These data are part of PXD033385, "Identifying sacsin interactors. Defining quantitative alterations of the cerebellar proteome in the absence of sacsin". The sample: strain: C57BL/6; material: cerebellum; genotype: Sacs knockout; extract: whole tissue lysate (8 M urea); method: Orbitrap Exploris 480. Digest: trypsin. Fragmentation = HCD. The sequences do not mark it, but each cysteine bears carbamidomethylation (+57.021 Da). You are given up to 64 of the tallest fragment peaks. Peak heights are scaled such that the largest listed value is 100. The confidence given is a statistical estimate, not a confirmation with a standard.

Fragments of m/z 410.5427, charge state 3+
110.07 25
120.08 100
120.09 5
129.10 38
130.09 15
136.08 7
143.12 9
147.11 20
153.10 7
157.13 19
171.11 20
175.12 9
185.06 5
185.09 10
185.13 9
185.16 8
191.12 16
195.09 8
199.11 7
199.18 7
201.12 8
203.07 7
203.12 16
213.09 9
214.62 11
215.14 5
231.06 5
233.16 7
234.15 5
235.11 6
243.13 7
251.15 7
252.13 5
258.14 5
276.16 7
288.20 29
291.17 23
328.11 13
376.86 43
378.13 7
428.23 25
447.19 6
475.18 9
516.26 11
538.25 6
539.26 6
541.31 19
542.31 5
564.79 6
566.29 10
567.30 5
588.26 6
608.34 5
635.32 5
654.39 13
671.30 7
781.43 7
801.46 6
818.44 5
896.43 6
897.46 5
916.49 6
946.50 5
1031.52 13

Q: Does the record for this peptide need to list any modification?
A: No reportable modification.

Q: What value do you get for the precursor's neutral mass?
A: 1228.606 Da [(m/z − 1.00728) × 3].

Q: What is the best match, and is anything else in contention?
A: TPDDFLLHGSK, probability 99%

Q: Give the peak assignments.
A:
  110.07 imm H
  120.08 imm F
  129.10 y1-H2O
  130.09 y1-NH3
  147.11 y1
  171.11 a2
  185.09 internal-PD-CO
  195.09 internal-HG
  199.11 b2
  203.07 internal-DD-CO
  213.09 internal-PD
  214.62 y4++
  231.06 internal-DD
  234.15 y2
  251.15 internal-LH
  291.17 y3
  328.11 internal-PDD
  376.86 y10+++
  378.13 internal-DDF
  428.23 y4
  475.18 internal-PDDF
  516.26 y9++
  541.31 y5
  564.79 y10++
  654.39 y6
  671.30 b6-H2O
  801.46 y7
  916.49 y8
  1031.52 y9